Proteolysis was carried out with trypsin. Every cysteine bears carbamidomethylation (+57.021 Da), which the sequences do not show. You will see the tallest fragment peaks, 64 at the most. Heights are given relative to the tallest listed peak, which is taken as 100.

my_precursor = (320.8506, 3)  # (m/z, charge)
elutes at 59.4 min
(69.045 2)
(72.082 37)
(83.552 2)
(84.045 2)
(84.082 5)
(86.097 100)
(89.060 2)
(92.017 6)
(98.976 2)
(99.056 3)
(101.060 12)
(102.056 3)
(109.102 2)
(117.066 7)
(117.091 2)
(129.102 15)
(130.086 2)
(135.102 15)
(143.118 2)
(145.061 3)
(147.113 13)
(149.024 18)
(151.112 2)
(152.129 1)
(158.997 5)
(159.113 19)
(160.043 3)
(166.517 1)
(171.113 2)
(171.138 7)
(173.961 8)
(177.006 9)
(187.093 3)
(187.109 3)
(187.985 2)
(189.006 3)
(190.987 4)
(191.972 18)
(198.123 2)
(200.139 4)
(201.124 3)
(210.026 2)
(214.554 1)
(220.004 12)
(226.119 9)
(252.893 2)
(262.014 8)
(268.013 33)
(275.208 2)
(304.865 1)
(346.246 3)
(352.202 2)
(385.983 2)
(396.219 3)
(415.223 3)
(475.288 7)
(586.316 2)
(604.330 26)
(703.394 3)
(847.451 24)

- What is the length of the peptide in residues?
  It contains 9 residues.

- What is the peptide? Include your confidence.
  * LGSVEEAKK [0.99]

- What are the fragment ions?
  {"72.08": "immonium V", "84.05": "immonium E-18", "84.08": "immonium K-17", "86.10": "immonium L/I", "102.06": "immonium E", "117.07": "internal-GS-28", "129.10": "y1-18", "130.09": "y1-17", "143.12": "a2", "145.06": "internal-GS", "147.11": "y1", "159.11": "internal-SV-28", "171.11": "b2", "187.11": "internal-SV", "200.14": "internal-AK", "275.21": "y2", "346.25": "y3", "352.20": "y6(2+)", "415.22": "y8-18(2+)", "475.29": "y4", "586.32": "y5-18", "604.33": "y5", "703.39": "y6", "847.45": "y8"}

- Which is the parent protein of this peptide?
  Cytochrome-c oxidase, cbb3-type subunit II (ccoO, A0A496JFL0, Helicobacter pylori), residues 172 to 180; it is shared, with other genes numbering 4.

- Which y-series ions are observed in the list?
  y1, y2, y3, y4, y5, y6 and y8.